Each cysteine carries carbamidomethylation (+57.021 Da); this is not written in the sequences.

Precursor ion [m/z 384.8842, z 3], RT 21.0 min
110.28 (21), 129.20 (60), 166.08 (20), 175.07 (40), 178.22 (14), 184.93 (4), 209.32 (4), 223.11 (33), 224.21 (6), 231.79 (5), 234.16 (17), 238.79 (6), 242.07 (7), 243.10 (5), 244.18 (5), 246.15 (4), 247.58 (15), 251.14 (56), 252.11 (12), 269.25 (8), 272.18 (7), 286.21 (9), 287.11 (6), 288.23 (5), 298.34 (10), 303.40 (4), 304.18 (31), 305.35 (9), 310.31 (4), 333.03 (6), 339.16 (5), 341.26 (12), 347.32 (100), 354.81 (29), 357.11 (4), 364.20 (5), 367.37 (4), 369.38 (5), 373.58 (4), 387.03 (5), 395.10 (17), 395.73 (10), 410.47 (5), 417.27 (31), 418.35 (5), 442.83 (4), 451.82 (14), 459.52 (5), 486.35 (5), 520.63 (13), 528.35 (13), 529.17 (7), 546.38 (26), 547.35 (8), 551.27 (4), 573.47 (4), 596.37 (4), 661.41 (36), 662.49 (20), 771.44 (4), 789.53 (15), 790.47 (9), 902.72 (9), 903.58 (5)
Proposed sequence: LHLKDEIER
Conf.: secure
Alternatives: none found
Theoretical neutral mass: 1151.6299 Da
Precursor error: +0.8 ppm
Matched intensity: 59%
Observed mass: 1151.631 Da
Order not fixed by the main ion series: none
Peaks accounted for: 110.28 is H immonium; 175.07 is y1; 209.32 is y3++; 223.11 is a2; 251.14 is b2; 286.21 is y2-H2O; 304.18 is y2; 347.32 is y8+++; 364.20 is b3; 395.10 is y6++; 417.27 is y3; 418.35 is y3 isotope; 451.82 is y7++; 520.63 is y8++; 528.35 is y4-H2O; 546.38 is y4; 547.35 is y4 isotope; 661.41 is y5; 662.49 is y5 isotope; 789.53 is y6; 790.47 is y6 isotope; 902.72 is y7; 903.58 is y7 isotope

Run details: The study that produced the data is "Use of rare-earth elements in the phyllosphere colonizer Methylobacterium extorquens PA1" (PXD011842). The biological source of the sample is Methylorubrum extorquens PA1. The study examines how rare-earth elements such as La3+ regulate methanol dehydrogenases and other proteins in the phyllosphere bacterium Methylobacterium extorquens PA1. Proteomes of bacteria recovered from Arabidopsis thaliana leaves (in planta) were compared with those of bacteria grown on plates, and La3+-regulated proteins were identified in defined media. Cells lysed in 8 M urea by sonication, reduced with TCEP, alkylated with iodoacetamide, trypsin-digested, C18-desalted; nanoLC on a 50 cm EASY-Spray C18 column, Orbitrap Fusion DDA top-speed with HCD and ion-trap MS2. The sample: strain: PA1; material: bacterial cells. The protease used was trypsin. Spectra were recorded on Orbitrap Fusion using HCD fragmentation. Expect fragment mass errors of up to 0.5 m/z.